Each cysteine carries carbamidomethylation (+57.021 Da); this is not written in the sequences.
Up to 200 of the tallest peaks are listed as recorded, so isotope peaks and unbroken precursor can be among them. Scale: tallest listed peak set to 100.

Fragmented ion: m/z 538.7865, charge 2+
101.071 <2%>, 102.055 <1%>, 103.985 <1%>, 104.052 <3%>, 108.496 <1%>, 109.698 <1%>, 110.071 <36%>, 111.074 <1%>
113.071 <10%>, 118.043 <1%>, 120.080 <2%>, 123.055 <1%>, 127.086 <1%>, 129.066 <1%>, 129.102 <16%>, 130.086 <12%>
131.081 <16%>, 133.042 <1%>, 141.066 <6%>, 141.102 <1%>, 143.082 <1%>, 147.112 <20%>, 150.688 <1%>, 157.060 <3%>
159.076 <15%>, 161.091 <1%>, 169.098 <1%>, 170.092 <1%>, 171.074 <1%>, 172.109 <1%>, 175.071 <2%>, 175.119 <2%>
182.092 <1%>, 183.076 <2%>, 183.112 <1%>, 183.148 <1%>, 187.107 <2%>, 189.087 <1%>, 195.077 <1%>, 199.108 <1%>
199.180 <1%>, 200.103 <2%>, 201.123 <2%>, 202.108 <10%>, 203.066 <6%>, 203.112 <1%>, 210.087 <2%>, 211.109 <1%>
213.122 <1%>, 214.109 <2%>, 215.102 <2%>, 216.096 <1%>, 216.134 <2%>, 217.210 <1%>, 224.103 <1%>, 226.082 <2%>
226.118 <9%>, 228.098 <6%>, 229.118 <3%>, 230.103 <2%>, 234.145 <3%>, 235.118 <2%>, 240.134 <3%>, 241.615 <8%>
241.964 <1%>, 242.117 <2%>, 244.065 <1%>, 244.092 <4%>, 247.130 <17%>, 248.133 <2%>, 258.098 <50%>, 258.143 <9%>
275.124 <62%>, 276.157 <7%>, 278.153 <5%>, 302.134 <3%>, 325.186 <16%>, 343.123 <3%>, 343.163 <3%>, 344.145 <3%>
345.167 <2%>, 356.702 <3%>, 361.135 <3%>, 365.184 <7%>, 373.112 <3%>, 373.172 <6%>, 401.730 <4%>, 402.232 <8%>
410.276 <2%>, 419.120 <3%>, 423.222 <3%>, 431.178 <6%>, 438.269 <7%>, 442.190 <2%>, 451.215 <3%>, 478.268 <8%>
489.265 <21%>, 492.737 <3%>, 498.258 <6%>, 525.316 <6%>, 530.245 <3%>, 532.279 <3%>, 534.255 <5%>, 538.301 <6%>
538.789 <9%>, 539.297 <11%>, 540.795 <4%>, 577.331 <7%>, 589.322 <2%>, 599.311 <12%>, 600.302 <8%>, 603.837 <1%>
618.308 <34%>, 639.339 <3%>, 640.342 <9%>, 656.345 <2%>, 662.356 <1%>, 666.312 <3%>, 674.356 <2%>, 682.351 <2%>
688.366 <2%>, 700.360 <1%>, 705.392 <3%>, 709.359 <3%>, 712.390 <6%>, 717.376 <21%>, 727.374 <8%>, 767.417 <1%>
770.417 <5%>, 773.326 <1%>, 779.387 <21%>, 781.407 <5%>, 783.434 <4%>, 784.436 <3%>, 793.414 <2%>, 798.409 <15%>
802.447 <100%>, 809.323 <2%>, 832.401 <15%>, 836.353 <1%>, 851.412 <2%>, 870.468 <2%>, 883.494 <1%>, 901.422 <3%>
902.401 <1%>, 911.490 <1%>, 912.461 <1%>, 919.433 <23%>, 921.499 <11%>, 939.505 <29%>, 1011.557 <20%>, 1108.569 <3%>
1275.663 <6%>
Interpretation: HHPQVLSMK
Reliability: 99%
Formula: C47H77N15O12S; Theoretical neutral mass: 1075.5597 Da; Error: -1.1 ppm; Bonds covered: 8 of 8; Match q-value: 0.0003
Peak assignments: 101.07 (imm(Q)), 104.05 (imm(M)), 110.07 (imm(H)), 111.07 (imm(H) isotope), 129.10 (y1-H2O), 130.09 (y1-NH3), 147.11 (y1), 241.62 (b4-H2O++), 242.12 (b4-H2O++ isotope), 247.13 (a2), 248.13 (a2 isotope), 275.12 (b2), 278.15 (y2), 325.19 (int. PQV), 356.70 (b6++), 365.18 (y3), 401.73 (y7++), 438.27 (int. PQVL), 478.27 (y4), 538.79 (precursor++), 577.33 (y5), 599.31 (b5), 656.35 (int. PQVLSM), 688.37 (y6-NH3), 705.39 (y6), 712.39 (b6), 781.41 (b7-H2O), 802.45 (y7), 912.46 (b8-H2O), 921.50 (y8-H2O), 939.51 (y8)

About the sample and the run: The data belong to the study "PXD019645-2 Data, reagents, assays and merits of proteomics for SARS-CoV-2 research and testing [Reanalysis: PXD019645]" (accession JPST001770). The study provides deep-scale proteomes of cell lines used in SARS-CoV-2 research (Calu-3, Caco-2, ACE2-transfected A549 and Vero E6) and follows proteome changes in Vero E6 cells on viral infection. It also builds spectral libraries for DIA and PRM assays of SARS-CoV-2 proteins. The digesting enzyme was trypsin. Acquisition instrument: Orbitrap Fusion Lumos.